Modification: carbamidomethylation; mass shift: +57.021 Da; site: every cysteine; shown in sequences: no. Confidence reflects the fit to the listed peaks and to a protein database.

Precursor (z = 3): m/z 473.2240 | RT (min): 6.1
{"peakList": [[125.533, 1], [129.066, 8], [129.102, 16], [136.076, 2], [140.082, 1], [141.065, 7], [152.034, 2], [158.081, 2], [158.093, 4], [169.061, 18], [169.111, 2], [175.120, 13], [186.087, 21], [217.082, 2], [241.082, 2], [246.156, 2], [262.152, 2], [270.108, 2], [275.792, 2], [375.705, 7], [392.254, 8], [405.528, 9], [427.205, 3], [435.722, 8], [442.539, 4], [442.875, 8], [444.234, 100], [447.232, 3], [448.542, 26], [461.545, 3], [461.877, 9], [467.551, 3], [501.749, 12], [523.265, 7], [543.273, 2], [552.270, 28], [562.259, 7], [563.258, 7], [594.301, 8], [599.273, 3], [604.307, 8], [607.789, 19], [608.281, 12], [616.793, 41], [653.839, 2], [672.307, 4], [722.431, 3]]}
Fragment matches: y1 +R = 175.120; y2 +A = 246.156; y5 +GGY = 523.265; y6 +A = 594.301; y7 2+ +R = 375.705; y8 2+ +H = 444.234; y9 2+ +D = 501.749; y10 2+ +T = 552.270; y11 2+ +E = 616.793; b2 +GQ = 186.087; y8-NH3 2+ = 435.722; y11-H2O 2+ = 607.789; y11-NH3 2+ = 608.281; y12-NH3 2+ = 672.307; b2-NH3 = 169.061; a2 = 158.093; p-NH3 3+ = 467.551; internal AG = 129.066; internal TD = 217.082; immonium Y = 136.076
Candidate: GQETDHRAGGYAR
Probability: 0.99
Modifications: none
Molecular formula: C57H88N22O21
Matched intensity: 69%
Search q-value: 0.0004
From protein: Telomerase-binding protein EST1A (Smg6, P61406)
Position in protein: 1288-1300
Taxon: Mus musculus
Residues the ladder does not order: G1-Q2, G9-Y11

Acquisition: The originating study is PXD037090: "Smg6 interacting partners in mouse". Biological source: Mus musculus. Recorded for this sample: material: testis lysate; treatment: immunoprecipitation with anti-SMG6. Digest: trypsin. For these measurements the instrument was LTQ Orbitrap Elite and fragmentation was done by HCD.